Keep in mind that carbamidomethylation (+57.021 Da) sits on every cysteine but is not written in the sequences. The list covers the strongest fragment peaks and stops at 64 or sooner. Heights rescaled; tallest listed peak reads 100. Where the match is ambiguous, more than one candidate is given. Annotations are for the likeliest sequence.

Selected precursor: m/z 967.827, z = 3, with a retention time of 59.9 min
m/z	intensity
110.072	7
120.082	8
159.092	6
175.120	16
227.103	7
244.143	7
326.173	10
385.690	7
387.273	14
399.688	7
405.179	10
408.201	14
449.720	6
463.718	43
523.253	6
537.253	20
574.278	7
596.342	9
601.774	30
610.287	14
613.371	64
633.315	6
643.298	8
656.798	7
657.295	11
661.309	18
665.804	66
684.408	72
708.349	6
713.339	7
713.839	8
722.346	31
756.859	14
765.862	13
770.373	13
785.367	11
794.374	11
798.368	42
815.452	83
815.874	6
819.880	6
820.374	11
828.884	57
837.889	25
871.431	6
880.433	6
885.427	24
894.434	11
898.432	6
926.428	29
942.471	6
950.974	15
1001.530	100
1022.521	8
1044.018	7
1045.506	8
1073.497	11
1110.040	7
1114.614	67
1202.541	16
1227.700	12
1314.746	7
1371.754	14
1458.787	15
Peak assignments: 110.072 = immonium H, 120.082 = immonium F, 159.092 = immonium W, 175.120 = y1, 227.103 = int(PE), 244.143 = b2, 326.173 = int(PEV), 387.273 = y3, 399.688 = b7 2+, 405.179 = int(QFE), 463.718 = b8 2+, 537.253 = b9 2+, 574.278 = b5, 596.342 = y5-NH3, 601.774 = b10 2+, 613.371 = y5, 633.315 = a6, 643.298 = b6-H2O, 656.798 = b11-H2O 2+, 657.295 = b11-NH3 2+, 661.309 = b6, 665.804 = b11 2+, 684.408 = y6, 713.339 = b12-H2O 2+, 713.839 = b12-NH3 2+, 722.346 = b12 2+, 756.859 = b13-H2O 2+, 765.862 = b13 2+, 770.373 = a7, 785.367 = b14-H2O 2+, 794.374 = b14 2+, 798.368 = b7, 815.452 = y7, 828.884 = b15-H2O 2+, 837.889 = b15 2+, 885.427 = b16-H2O 2+, 894.434 = b16 2+, 898.432 = a8, 926.428 = b8, 950.974 = b17 2+, 1001.530 = y8, 1044.018 = b18 2+, 1045.506 = a9, 1073.497 = b9, 1114.614 = y9, 1202.541 = b10, 1227.700 = y10, 1371.754 = y12, 1458.787 = y13
ID: SRWSGSHQFEQLSGSILWMAPEVIR
Probability correct: 0.99
Modifications: none
Monoisotopic mass: 2900.4392 Da
Species: Homo sapiens
Neutral mass: 2900.459 Da
Residues the ladder does not order: S1-R2, W3-G5, P21-E22, V23-I24

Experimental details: Species of origin: Homo sapiens. The digestion used trypsin. Fragmentation mode: HCD.